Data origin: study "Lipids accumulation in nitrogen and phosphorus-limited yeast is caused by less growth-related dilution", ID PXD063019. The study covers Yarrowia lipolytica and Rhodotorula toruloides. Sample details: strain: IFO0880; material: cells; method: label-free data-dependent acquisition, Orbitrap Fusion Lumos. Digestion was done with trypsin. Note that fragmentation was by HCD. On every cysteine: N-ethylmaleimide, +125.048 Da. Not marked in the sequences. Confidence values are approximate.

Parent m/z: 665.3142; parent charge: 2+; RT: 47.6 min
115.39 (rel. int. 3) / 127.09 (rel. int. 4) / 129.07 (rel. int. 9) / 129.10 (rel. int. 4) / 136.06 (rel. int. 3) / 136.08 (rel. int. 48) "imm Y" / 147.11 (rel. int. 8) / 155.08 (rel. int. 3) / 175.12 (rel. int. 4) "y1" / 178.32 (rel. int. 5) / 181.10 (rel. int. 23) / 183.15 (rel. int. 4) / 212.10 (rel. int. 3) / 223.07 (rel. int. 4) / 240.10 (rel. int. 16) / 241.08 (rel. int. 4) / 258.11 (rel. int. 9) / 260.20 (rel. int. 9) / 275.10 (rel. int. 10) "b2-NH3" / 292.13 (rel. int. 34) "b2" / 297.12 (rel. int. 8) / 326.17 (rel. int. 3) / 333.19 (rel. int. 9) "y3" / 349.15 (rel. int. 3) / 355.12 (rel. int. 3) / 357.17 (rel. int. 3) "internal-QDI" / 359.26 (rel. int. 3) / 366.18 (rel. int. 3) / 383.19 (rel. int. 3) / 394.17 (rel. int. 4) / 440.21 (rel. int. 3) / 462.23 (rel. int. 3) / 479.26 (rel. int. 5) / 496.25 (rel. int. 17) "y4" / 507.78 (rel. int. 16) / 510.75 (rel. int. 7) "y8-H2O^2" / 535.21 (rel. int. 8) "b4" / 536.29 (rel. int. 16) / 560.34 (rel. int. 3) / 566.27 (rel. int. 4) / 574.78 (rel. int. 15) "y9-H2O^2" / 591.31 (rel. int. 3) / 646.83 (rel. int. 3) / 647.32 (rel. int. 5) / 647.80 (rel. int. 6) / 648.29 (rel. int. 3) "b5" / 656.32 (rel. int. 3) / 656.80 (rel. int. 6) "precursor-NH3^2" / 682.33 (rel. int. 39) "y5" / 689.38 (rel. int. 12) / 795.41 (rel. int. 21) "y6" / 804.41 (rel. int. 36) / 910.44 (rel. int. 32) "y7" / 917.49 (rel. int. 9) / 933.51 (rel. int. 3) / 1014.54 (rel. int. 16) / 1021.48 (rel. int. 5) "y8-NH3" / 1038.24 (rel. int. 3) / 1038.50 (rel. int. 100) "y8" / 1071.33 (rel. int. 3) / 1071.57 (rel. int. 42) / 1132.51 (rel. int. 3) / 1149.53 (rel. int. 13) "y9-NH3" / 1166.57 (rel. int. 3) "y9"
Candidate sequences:
* YQQDIWYSAR: high, 99%
Mods: none
Elemental formula: C61H84N16O18
Monoisotopic mass: 1328.6149 Da
Mass error: -0.8 ppm
Share of listed intensity explained: 53%
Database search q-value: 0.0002
Observed mass: 1328.614 Da
Probable second peptide in the scan: EQGPLDENSVLK/2 at m/z 664.84, with 147.11 y1, 258.11 b2, 260.20 y2, 560.34 y5, 689.38 y6, 804.41 y7, 917.49 y8, 1014.54 y9, 1071.57 y10